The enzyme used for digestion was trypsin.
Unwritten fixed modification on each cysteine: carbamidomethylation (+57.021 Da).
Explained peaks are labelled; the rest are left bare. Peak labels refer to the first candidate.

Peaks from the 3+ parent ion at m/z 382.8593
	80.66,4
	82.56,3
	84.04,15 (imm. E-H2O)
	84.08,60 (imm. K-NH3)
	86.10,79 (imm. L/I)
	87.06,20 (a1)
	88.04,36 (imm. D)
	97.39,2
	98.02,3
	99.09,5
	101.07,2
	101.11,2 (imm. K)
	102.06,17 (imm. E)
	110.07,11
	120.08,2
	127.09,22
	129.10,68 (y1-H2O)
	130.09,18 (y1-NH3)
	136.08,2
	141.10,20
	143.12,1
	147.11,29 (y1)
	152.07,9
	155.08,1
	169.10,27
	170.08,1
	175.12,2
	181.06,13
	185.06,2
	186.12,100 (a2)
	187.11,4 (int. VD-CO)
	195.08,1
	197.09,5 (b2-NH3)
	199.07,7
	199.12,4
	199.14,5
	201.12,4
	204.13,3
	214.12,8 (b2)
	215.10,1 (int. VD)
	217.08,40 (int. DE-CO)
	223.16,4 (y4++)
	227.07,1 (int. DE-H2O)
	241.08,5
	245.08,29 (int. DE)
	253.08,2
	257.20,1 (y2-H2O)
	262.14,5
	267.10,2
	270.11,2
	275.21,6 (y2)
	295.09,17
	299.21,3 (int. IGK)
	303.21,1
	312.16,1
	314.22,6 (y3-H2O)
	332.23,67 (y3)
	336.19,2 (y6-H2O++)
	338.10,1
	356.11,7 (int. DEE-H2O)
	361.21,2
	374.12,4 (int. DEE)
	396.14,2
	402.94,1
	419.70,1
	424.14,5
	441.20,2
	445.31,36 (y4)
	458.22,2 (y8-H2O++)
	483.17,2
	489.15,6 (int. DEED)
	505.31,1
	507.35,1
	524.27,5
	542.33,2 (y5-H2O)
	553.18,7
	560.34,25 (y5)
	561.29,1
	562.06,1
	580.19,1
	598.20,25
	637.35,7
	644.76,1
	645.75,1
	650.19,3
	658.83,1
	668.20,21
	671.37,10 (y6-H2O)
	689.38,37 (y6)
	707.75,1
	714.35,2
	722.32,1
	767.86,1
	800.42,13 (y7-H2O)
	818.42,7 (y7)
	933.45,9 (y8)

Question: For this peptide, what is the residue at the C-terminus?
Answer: Lysine, i.e. K.

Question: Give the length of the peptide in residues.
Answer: Residues: 10.

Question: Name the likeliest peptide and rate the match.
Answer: NVDEEDIGKK [99%]

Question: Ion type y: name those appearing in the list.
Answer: y1, y2, y3, y4, y5, y6, y7 and y8.